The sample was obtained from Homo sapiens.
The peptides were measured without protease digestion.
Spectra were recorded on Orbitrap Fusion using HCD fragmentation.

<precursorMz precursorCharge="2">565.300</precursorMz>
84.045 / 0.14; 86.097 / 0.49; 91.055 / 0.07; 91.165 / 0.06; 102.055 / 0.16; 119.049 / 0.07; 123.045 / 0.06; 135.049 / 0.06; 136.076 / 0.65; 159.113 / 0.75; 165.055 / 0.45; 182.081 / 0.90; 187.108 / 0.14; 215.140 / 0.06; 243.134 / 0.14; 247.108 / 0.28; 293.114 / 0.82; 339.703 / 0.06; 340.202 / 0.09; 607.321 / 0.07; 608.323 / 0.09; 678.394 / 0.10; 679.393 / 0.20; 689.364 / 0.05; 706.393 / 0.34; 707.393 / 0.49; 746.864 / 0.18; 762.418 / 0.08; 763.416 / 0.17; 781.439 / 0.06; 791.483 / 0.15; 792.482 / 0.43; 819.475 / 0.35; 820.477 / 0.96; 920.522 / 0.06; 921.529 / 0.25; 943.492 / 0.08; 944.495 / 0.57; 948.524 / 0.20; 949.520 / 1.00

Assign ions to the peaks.
- imm(E-H2O), 84.045
- imm(L/I), 86.097
- imm(E), 102.055
- imm(Y), 136.076
- a2+, 159.113
- y1+, 182.081
- b2+, 187.108
- int(IE-CO), 215.140
- int(IE), 243.134
- y2-H2O+, 293.114
- b5+, 607.321
- a6+, 678.394
- b6-NH3+, 689.364
- b6+, 706.393
- y6-H2O+, 762.418
- a7+, 791.483
- b7+, 819.475
- a8+, 920.522
- y7+, 943.492
- b8+, 948.524

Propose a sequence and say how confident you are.
SVYRTVIEY
Probability correct: 0.99

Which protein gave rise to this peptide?
N-alpha-acetyltransferase 20 (NAA20, P61599), residues 129 to 137.

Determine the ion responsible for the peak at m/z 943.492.
m/z 943.492 represents y7+, namely the last 7 residues (YRTVIEY), charge 1+.

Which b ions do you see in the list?
b2, b5, b6, b7 and b8.

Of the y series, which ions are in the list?
y1 and y7.